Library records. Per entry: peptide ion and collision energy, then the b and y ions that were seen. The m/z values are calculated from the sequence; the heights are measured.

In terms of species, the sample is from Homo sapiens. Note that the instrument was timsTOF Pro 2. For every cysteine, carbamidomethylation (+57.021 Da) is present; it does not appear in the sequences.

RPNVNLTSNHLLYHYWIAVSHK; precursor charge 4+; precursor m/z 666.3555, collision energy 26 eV
398.227 64 b7^2
470.272 37 y4
541.309 75 y5
567.294 61 b10^2
570.801 100 y9^2
581.315 38 b5
623.836 83 b11^2
652.333 30 y10^2
654.393 61 y6
680.378 44 b12^2
708.875 60 y11^2
761.910 46 b13^2
840.473 44 y7
934.484 43 y15^2
985.008 45 y16^2
996.522 45 b9
1003.536 37 y8

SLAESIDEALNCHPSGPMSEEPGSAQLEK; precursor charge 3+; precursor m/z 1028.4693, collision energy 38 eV
389.239 97 y3
401.203 62 b4
488.235 46 b5
517.298 88 y4
588.335 94 y5
716.346 83 b7
829.441 61 y8
845.389 42 b8
916.426 32 b9
1027.949 70 y19^2
1029.510 62 b10
1087.527 10 y10
1120.010 81 y21^2
1127.983 92 b21^2
1242.044 100 y23^2
1681.749 46 b16

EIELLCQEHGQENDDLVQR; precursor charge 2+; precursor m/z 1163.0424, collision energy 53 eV
515.330 69 y4
598.345 95 b5
630.357 41 y5
758.375 47 b6
988.469 55 y8
1015.477 100 b8
1173.549 40 y10

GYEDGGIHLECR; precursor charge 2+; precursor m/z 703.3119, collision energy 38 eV
335.150 97 y2
350.135 54 b3
464.192 58 y3
577.276 60 y4
579.205 73 b6
692.289 44 b7
714.335 89 y5
827.419 56 y6
829.348 50 b8
884.441 61 y7
941.462 100 y8
1056.489 51 y9
1071.474 31 b10
1185.532 42 y10

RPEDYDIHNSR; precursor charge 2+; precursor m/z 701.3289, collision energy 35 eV
383.204 96 b3
498.231 100 b4
626.337 91 y5
661.294 40 b5
776.321 70 b6
889.405 68 b7
904.427 86 y7
1026.464 39 b8
1148.497 51 y9

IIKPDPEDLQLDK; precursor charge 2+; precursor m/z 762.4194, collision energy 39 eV
355.270 100 b3
375.224 44 y3
452.323 32 b4
503.282 38 y4
567.350 56 b5
731.393 48 y6
957.489 49 y8
1021.556 25 b9
1072.516 43 y9
1149.615 23 b10
1169.568 47 y10
1377.726 27 b12